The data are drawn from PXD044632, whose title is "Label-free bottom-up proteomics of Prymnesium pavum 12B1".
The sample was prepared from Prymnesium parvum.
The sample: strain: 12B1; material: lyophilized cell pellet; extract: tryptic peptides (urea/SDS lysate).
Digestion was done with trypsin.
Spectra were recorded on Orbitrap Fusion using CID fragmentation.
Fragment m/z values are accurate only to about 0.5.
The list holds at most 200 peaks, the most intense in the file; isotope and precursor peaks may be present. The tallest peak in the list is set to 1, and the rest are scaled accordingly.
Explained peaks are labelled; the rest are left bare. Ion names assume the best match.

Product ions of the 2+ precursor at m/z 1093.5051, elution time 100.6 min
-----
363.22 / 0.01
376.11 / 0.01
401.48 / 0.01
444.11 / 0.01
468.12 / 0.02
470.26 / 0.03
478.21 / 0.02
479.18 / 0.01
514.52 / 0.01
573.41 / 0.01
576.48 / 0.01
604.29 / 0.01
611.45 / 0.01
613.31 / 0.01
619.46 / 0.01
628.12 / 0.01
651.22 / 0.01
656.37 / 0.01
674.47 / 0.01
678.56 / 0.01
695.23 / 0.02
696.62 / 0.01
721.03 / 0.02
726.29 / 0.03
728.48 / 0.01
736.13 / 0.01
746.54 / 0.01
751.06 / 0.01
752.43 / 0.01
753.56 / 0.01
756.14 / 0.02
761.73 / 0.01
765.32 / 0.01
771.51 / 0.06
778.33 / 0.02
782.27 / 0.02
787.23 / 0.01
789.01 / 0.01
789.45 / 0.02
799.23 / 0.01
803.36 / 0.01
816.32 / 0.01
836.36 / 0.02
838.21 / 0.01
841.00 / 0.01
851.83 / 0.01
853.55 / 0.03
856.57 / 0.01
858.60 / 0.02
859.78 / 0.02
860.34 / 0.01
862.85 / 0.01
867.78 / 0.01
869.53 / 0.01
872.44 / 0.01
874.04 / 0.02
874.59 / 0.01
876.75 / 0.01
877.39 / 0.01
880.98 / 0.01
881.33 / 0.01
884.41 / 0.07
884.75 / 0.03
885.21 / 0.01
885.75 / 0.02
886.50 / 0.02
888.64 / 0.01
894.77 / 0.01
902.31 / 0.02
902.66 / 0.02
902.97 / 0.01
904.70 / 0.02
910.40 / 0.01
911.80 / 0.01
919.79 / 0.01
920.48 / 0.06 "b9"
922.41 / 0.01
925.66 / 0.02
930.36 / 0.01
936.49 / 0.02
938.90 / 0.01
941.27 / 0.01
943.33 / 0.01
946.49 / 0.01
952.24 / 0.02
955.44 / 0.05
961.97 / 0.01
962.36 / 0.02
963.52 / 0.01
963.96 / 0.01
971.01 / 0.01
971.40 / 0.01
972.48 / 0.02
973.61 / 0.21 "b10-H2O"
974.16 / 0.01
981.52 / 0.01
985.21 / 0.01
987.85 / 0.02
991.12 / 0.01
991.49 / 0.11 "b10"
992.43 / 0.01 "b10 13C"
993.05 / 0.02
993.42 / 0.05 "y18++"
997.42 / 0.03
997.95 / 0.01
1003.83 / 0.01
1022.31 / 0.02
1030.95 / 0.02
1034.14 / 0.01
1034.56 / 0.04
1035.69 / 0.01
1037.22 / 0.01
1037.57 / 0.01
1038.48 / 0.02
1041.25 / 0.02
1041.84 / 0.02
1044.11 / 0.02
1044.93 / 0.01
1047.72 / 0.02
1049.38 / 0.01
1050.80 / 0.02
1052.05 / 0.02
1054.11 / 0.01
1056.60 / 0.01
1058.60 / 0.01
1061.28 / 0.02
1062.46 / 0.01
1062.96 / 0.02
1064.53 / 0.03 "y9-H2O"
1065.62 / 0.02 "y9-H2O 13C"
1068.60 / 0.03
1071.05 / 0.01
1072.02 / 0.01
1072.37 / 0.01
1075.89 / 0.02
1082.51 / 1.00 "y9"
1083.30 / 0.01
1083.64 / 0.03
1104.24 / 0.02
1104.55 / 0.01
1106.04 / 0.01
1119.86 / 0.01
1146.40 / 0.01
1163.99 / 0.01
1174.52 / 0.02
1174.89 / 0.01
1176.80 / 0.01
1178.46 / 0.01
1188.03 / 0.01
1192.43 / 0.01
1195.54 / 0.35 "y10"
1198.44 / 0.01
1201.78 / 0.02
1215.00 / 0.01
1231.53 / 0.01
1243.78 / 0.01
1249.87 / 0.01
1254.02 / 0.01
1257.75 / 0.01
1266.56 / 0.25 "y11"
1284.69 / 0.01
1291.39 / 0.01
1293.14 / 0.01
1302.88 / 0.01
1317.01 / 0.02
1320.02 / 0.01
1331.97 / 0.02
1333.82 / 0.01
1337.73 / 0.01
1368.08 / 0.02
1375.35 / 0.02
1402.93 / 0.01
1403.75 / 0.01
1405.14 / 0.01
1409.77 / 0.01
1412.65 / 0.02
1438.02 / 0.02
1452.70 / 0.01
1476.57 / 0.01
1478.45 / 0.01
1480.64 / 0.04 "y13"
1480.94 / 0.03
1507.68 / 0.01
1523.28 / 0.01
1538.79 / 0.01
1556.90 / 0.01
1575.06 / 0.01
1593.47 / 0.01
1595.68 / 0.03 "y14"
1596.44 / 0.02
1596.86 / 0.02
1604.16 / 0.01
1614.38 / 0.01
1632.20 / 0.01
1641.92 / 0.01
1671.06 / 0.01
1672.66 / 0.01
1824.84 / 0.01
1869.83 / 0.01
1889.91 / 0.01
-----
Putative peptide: SLYGGIDTLALPNDYDDSEK
Posterior probability: 90%
Elemental formula: C95H144N22O37; Explained intensity: 44%; Backbone bonds with an ion: 6 of 19; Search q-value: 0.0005; Protein's organism: Prymnesium parvum; Residues the ladder does not order: S1-L2, Y3-I6, T8-L9, P12-K20